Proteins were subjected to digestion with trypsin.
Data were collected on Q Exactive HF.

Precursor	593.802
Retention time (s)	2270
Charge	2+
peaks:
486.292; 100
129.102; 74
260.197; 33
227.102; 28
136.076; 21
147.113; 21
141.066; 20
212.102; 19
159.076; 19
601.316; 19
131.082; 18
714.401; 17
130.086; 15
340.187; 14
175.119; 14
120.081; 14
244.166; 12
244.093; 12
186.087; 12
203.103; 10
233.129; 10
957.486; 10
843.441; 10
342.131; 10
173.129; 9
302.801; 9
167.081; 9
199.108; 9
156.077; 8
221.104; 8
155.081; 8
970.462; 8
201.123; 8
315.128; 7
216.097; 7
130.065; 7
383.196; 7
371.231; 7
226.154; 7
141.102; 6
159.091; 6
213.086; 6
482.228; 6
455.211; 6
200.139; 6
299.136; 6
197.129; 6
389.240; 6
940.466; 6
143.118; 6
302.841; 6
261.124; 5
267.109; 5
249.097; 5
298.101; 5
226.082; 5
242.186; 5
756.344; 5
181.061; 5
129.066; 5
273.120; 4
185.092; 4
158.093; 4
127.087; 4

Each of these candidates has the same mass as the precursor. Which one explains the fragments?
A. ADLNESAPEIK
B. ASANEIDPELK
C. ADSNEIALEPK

Selected: B, ASANEIDPELK. b and y ion matches: 4 for A, 9 for B and 3 for C.

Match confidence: 0.99
Annotation: y1-H2O 129.102; y1-NH3 130.086; a2 131.082; b2-H2O 141.066; y1 147.113; int. AN-CO 158.093; b2 159.076; int. DP-CO 185.092; int. AN 186.087; int. PE-CO 199.108; b3-H2O 212.102; int. DP 213.086; int. NE-CO 216.097; int. NE-H2O 226.082; int. PE 227.102; y2-H2O 242.186; int. NE 244.093; y2 260.197; int. SAN 273.120; int. ANE 315.128; int. PEL 340.187; int. DPE 342.131; y3-H2O 371.231; y3 389.240; int. EIDP 455.211; y4 486.292; y5 601.316; y6 714.401; y7 843.441; y8-NH3 940.466; y8 957.486